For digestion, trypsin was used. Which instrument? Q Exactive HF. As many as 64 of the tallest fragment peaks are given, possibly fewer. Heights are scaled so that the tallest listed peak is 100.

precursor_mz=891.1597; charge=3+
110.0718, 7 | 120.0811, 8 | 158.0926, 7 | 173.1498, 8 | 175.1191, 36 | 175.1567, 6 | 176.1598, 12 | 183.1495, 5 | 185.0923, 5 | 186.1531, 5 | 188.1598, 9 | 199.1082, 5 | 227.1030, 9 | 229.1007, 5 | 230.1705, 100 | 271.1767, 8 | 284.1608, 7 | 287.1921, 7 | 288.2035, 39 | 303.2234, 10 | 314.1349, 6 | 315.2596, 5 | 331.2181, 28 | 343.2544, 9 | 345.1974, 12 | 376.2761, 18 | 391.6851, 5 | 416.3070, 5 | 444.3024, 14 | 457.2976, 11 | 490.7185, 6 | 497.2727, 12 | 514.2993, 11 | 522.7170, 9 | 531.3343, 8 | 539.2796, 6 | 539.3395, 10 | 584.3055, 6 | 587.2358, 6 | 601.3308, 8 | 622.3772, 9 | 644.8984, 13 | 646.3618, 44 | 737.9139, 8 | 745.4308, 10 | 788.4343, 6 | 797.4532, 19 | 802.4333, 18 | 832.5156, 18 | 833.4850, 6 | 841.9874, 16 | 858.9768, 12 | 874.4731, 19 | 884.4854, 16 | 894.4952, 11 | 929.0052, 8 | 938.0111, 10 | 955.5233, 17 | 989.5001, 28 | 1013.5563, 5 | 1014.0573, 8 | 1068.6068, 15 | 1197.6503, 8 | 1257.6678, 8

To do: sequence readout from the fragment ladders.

Neutral precursor mass: 2670.457 Da, from m/z 891.1597 at charge 3+.

y-ion ladder, read starting at the C-terminus, from H2O plus a proton (19.018):
y1 175.1191: +156.1013 = R
y2 288.2035: +113.0844 = L/I
y4 514.2993: +226.0958 = possibly E + P (order not shown)
y5 601.3308: +87.0315 = S
y7 797.4532: +196.1224 = possibly P + V (order not shown)
y8 884.4854: +87.0322 = S
y9 955.5233: +71.0379 = A
y10 1068.6068: +113.0835 = L/I
y11 1197.6503: +129.0435 = E
Last y -> MH+ (whole peptide): 1473.81 = residues not identified by this step

b ladder (N-terminus first), start = proton (1.007):
b1 331.2181: +330.2108 = T with the terminal +229.16
b2 444.3024: +113.0843 = L/I
b3 531.3343: +87.0319 = S
b4 646.3618: +115.0275 = D
b5 745.4308: +99.0690 = V
b6 874.4731: +129.0423 = E
b7 989.5001: +115.0270 = D

b 989.5001 plus y 1197.6503 differs from the neutral mass plus two protons by 485.32 = possibly K(+229.16) + Q (order not shown)

From these steps alone: [+229.1629]-TLSDVED[gap 485.32]ELAS[gap 196.1224]S[gap 226.0958]LR. Read L as L or I.

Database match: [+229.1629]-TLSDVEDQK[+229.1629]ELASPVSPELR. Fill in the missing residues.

- QK[+229.1629]: calculated 485.316, observed 485.32
- PV: calculated 196.121, observed 196.1224
- PE: calculated 226.095, observed 226.0958
Its calculated mass is 2670.448 Da, and the precursor gives 2670.457.

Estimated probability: 99%
Peak annotations: 158.0926 (y1-NH3) | 175.1191 (y1) | 185.0923 (internal SP) | 199.1082 (internal PE-CO) | 227.1030 (internal PE) | 230.1705 (tag ion) | 271.1767 (y2-NH3) | 284.1608 (internal SPV) | 288.2035 (y2) | 303.2234 (a1) | 314.1349 (internal SPE) | 331.2181 (b1) | 416.3070 (a2) | 444.3024 (b2) | 497.2727 (y4-NH3) | 514.2993 (y4) | 531.3343 (b3) | 584.3055 (y5-NH3) | 601.3308 (y5) | 646.3618 (b4) | 737.9139 (b9++) | 745.4308 (b5) | 797.4532 (y7) | 802.4333 (b10++) | 841.9874 (y13++) | 858.9768 (b11++) | 874.4731 (b6) | 884.4854 (y8) | 894.4952 (b12++) | 929.0052 (b13-H2O++) | 938.0111 (b13++) | 955.5233 (y9) | 989.5001 (b7) | 1013.5563 (y16++) | 1014.0573 (y16++ isotope) | 1068.6068 (y10) | 1197.6503 (y11)